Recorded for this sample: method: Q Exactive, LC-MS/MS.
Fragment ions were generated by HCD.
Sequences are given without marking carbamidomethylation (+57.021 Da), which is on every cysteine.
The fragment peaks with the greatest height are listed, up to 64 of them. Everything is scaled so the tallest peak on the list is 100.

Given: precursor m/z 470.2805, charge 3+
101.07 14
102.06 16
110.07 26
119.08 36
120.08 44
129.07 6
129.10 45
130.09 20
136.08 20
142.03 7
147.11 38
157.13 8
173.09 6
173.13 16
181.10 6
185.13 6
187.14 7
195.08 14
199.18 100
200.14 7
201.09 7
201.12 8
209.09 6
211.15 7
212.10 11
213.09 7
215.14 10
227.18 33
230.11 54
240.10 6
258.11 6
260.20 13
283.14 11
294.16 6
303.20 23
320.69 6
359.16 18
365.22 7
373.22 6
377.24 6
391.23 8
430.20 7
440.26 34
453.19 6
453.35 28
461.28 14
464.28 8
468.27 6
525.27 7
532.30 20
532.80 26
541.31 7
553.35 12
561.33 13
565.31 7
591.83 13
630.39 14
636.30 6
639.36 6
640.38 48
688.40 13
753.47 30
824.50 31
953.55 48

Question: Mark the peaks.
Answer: {"y1": 147.11, "y3": 303.20, "y4": 440.26, "y5": 553.35, "y6": 640.38, "y6 2+": 320.69, "y7": 753.47, "y7 2+": 377.24, "y8": 824.50, "y9": 953.55, "y11 2+": 591.83, "b2": 227.18, "y1-H2O": 129.10, "y1-NH3": 130.09, "y9-H2O 2+": 468.27, "y10-H2O 2+": 532.30, "y10-NH3 2+": 532.80, "a2": 199.18, "parent-H2O 3+": 464.28, "internal AL-CO": 157.13, "internal EA-CO": 173.09, "internal LS-CO": 173.13, "internal AL": 185.13, "internal LT-CO": 187.14, "internal EA": 201.09, "internal LS": 201.12, "internal TQ-H2O": 212.10, "internal LT": 215.14, "internal TQ": 230.11, "internal QE-H2O": 240.10, "internal QE": 258.11, "internal HGV": 294.16, "internal TQE": 359.16, "internal TQEA": 430.20, "immonium Q": 101.07, "immonium E": 102.06, "immonium H": 110.07}

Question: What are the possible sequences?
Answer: LLTQEALSIHGVK (99%)